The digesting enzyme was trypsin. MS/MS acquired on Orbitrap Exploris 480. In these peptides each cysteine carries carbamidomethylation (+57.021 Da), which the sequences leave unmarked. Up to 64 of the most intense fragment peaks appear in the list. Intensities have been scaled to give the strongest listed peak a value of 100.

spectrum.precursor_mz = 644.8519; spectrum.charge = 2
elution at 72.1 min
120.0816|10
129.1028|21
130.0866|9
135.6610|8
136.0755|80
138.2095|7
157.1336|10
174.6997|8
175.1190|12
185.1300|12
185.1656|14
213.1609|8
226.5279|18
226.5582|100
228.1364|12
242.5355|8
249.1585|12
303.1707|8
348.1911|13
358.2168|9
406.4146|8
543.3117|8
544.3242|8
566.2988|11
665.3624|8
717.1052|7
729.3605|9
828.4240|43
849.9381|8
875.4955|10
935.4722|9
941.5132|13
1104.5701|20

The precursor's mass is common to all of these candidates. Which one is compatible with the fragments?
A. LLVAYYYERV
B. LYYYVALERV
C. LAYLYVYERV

C
Ion types: b and y; matched: 2 for A, 0 for B and 7 for C.

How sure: 0.99
Assignments: 566.2988: y4 | 665.3624: y5 | 828.4240: y6 | 941.5132: y7 | 1104.5701: y8 | 185.1300: b2 | 348.1911: b3 | 157.1336: a2 | 136.0755: imm(Y)